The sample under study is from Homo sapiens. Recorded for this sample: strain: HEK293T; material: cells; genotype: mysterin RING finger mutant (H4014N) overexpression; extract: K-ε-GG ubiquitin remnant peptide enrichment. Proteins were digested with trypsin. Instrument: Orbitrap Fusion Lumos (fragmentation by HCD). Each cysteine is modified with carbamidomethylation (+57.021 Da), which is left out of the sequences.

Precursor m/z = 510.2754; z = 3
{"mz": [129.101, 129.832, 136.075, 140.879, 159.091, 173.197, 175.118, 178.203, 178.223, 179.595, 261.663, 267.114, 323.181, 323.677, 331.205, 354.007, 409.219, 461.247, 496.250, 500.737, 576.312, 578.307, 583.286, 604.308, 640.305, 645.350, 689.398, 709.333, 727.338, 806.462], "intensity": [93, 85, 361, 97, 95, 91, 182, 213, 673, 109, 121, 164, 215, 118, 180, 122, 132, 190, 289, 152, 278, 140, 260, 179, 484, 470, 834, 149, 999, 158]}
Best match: LK[+114.0429]GYLISGSSYAR
Reliability: near certain
Error: -0.1 ppm | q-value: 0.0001 | From protein: Cullin-associated NEDD8-dissociated protein 1 (CAND1, Q86VP6) | Protein positions: 970-982 | Species: Homo sapiens
Fragment assignments:
136.08	imm. Y
175.12	y(1)+
409.22	y(3)+
496.25	y(4)+
576.31	b(4)+
583.29	y(5)+
640.31	y(6)+
689.40	b(5)+
709.33	y(7)-H2O+
727.34	y(7)+